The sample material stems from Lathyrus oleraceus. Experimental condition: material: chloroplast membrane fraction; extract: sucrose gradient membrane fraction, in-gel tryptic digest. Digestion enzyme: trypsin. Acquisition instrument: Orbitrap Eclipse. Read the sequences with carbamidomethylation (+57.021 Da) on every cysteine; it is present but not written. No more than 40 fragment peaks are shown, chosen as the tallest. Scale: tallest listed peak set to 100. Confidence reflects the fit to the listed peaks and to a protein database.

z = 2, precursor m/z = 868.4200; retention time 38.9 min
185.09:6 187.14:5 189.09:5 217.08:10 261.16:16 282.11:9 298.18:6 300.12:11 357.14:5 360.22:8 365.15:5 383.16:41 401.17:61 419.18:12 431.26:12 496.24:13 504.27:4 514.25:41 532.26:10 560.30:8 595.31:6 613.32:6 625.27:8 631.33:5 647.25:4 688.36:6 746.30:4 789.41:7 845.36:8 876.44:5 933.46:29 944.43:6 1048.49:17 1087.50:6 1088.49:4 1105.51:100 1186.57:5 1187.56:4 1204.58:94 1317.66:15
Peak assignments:
261.16,y2 +NK
360.22,y3 +V
431.26,y4 +A
560.30,y5 +E
789.41,y7 +TQ
876.44,y8 +S
933.46,y9 +G
1105.51,y11 +GD
1204.58,y12 +V
1317.66,y13 +I
217.08,b2 +DT
419.18,b4 +TT
532.26,b5 +I
631.33,b6 +V
1048.49,b11
1087.50,y11-H2O
1088.49,y11-NH3
1186.57,y12-H2O
1187.56,y12-NH3
300.12,b3-H2O
401.17,b4-H2O
514.25,b5-H2O
613.32,b6-H2O
189.09,a2
504.27,a5
Peptide call: DTTTIVGDGSTQEAVNK
Chance of being right: 0.99
PTMs: none
Molecular formula: C70H118N20O31
Error: -1.0 ppm
Intensity explained: 79%
Backbone bonds with an ion: 12 of 16
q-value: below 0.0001
Species: Pisum sativum
Neutral mass: 1734.825 Da